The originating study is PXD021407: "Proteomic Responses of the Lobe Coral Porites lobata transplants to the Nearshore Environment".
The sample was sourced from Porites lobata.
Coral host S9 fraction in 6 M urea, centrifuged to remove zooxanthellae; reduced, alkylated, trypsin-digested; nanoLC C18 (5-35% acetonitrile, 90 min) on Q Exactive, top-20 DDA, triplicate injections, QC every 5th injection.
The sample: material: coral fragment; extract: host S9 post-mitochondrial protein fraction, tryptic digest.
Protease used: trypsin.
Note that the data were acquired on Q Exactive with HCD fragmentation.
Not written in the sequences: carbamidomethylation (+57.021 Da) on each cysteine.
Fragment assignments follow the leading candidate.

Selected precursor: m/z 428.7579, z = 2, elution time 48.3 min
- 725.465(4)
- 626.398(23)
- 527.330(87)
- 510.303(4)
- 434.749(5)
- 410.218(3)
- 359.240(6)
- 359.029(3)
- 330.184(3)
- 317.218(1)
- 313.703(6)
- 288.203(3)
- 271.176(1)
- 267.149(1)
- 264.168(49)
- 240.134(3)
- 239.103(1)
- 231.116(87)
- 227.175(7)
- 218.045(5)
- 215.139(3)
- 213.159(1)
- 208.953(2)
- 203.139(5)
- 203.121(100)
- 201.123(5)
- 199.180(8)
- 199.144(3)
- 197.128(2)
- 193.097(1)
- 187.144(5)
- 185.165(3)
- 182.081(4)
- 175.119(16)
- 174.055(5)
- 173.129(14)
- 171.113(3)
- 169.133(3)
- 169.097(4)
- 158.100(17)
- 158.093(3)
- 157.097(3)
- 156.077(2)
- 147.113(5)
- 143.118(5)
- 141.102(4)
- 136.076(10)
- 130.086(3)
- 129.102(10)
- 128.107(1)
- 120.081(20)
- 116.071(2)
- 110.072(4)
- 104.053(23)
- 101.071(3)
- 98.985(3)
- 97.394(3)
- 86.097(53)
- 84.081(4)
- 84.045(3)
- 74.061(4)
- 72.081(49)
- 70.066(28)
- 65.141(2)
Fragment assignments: 175.119 is y1, 288.203 is y2, 359.240 is y3, 527.330 is y5, 264.168 is y5(2+), 626.398 is y6, 313.703 is y6(2+), 725.465 is y7, 231.116 is b2, 330.184 is b3, 158.093 is y1-17, 271.176 is y2-17, 510.303 is y5-17, 203.121 is a2, 141.102 is internal-PA-28, 169.097 is internal-PA, 169.133 is internal-VP-28, 197.128 is internal-VP, 199.144 is internal-VV, 240.134 is internal-PAA, 70.066 is imm(P), 72.081 is imm(V), 86.097 is imm(L/I), 104.053 is imm(M)
Candidate sequences: {"MVVPAALR": "99%"}
Calculated monoisotopic mass: 855.5000 Da
Mass error: +1.4 ppm
Intensity explained: 75%
Backbone bonds with an ion: 6 of 7
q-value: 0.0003
Protein: Large ribosomal subunit protein uL13 (PLOB_00032320, A0ABN8NZ75)
Location: 114-121
Residues whose order the peaks leave open: P4-A5